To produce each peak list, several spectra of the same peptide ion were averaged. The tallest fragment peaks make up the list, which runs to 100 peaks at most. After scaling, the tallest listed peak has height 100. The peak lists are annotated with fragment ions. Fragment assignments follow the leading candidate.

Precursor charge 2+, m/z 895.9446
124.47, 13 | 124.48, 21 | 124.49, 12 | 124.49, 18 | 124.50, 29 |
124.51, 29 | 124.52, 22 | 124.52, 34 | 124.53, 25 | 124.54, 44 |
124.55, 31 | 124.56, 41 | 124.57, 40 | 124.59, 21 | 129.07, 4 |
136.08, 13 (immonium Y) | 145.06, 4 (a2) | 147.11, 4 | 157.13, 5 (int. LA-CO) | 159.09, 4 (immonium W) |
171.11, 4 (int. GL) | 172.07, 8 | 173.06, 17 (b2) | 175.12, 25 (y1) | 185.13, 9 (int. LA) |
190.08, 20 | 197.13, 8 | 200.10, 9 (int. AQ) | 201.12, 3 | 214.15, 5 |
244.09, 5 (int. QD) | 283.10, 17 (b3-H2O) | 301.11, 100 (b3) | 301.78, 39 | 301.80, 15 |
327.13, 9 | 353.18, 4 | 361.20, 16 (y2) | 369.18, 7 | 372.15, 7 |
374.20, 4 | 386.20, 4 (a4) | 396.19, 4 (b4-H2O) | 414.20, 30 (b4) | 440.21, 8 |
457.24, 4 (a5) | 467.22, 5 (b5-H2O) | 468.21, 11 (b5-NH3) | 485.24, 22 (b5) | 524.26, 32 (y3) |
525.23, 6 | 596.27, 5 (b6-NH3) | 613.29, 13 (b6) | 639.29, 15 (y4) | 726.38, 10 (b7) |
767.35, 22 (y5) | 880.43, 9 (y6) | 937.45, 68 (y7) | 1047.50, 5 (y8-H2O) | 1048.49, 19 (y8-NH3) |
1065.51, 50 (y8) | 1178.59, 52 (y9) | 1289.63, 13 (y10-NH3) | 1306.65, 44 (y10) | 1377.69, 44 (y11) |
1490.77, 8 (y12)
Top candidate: DGQLAQLQGLQDYWR
Reliability: almost certain, 99%
PTMs: none; Formula: C79H119N23O25; Matched intensity: 57%; Backbone bonds with an ion: 13 of 14; Protein match: Nitrate/nitrite sensor protein NarX (narX, P0AFA2); Position in protein: 93-107

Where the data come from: Sample organism: Escherichia coli. Acquired with HCD fragmentation.